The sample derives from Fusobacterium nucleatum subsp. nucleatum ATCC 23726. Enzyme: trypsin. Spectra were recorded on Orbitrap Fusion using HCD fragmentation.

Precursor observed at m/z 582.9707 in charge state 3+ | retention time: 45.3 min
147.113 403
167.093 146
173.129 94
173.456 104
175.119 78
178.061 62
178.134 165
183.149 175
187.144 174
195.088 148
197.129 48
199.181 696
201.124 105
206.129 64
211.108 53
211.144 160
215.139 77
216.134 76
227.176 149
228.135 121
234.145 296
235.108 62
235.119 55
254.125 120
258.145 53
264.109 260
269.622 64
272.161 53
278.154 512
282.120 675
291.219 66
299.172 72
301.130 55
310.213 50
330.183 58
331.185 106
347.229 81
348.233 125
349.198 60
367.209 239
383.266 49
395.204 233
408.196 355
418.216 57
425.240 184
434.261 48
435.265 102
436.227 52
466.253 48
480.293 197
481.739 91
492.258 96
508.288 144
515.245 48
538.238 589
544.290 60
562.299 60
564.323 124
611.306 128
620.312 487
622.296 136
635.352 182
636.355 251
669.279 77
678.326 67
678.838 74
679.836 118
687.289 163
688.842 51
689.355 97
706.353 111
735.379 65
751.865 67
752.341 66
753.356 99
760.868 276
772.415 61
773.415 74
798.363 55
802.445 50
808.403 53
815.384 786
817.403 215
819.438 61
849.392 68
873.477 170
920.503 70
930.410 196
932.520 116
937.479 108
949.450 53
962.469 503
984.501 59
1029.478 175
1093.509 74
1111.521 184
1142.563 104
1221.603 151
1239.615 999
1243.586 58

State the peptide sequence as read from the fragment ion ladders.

Given a precursor m/z of 582.9707 and a charge of 3+, the neutral mass equals 1745.890 Da.

y series, read from the C-terminus, starting from water plus a proton (19.018):
y1 147.113: +128.095 = K
y2 278.154: +131.041 = M
y? 678.326: +400.172 = an unresolved gap
y? 815.384: +137.058 = H
y? 930.410: +115.026 = D
y? 1029.478: +99.068 = V
y? 1142.563: +113.085 = L/I
y? 1239.615: +97.052 = P
Delta (MH+ - last y): 507.28 = an unresolved gap

b ladder as read from the N-terminus, with a proton (1.007) as the base:
b2 227.176: +226.169 = perhaps L/I + L/I
b? 508.288: +281.112 = an unresolved gap
b? 932.520: +424.232 = an unresolved gap

These singly charged ions give only part of the sequence: [gap 226.169][gap 281.112]PLVDH[gap 400.172]MK. Mass does not tell L from I, so L stands for either.

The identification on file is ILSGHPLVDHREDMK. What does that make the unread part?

IL accounts for the 226.169 gap (calc. 226.168).
SGH accounts for the 281.112 gap (calc. 281.112).
RED accounts for the 400.172 gap (calc. 400.171).
Calculated mass 1745.888 Da; observed 1745.890 Da.

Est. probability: 99%
Matched peaks: y1 at 147.11, y2 at 278.15, y5 at 678.33, y6 at 815.38, y6^2 at 408.20, y7 at 930.41, y8 at 1029.48, y8^2 at 515.25, y9 at 1142.56, y10 at 1239.62, y10^2 at 620.31, y11^2 at 688.84, y13^2 at 760.87, y14^2 at 817.40, b2 at 227.18, b5 at 508.29, b9 at 932.52, b13^2 at 735.38, y6-NH3 at 798.36, y10-H2O at 1221.60, y10-H2O^2 at 611.31, y11-H2O^2 at 679.84, y13-H2O^2 at 751.87, y14-H2O^2 at 808.40, a2 at 199.18, a5 at 480.29, int(GH-CO) at 167.09, int(LS-CO) at 173.13, int(PL-CO) at 183.15, int(GH) at 195.09, int(LS) at 201.12, int(PL) at 211.14, int(HP) at 235.12, int(LSG) at 258.15, int(SGH-H2O) at 264.11, int(SGH) at 282.12, int(PLV) at 310.21, int(LSGH) at 395.20, int(PLVD) at 425.24, int(DHRE) at 538.24, int(PLVDH) at 562.30